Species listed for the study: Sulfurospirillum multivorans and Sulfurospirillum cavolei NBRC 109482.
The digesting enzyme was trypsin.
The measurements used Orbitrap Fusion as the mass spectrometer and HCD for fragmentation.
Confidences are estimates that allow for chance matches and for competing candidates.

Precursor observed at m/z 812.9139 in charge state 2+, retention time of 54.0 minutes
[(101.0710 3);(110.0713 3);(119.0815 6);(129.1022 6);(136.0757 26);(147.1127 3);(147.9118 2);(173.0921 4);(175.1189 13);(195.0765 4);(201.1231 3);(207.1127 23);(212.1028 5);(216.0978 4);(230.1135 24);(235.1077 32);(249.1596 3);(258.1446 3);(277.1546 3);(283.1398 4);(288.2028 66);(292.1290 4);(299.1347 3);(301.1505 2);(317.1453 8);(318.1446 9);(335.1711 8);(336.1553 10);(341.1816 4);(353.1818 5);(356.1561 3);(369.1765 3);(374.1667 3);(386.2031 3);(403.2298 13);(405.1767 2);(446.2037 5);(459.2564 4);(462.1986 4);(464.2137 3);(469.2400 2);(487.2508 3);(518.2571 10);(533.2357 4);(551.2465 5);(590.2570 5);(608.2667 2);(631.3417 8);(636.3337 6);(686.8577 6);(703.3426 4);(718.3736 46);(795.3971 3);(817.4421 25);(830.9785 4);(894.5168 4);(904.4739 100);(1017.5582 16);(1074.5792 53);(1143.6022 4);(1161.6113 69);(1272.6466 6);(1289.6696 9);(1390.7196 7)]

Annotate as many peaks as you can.
y1 175.1189 | y2 288.2028 | y3 403.2298 | y4 518.2571 | y5 631.3417 | y6 718.3736 | y7 817.4421 | y8 904.4739 | y9 1017.5582 | y10 1074.5792 | y11 1161.6113 | y12 1289.6696 | y13 1390.7196 | b2 235.1077 | b3 336.1553 | b4 464.2137 | b5 551.2465 | b6 608.2667 | y3-NH3 386.2031 | y11-H2O 1143.6022 | y12-NH3 1272.6466 | y12-H2O++ 636.3337 | y13-H2O++ 686.8577 | b3-H2O 318.1446 | b4-H2O 446.2037 | b5-H2O 533.2357 | b6-H2O 590.2570 | b7-H2O 703.3426 | a2 207.1127 | internal AT 173.0921 | internal IS 201.1231 | internal TQ-H2O 212.1028 | internal QS 216.0978 | internal TQ 230.1135 | internal SGI 258.1446 | internal ATQ-H2O 283.1398 | internal TQS-H2O 299.1347 | internal ATQ 301.1505 | internal TQS 317.1453 | internal TQSG 374.1667 | imm(Q) 101.0710 | imm(Y) 136.0757

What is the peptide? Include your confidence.
YATQSGISVSIDDIR
Probability correct: 99%

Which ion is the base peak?
The ion at m/z 904.4739 is y8, corresponding to the last 8 residues (SVSIDDIR), charge 1+.

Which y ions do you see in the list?
y1, y2, y3, y4, y5, y6, y7, y8, y9, y10, y11, y12 and y13.

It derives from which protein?
DNA-directed RNA polymerase subunit beta' (rpoC, A0AA86AKX5, Sulfurospirillum multivorans), residues 628 to 642.

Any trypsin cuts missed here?
Zero.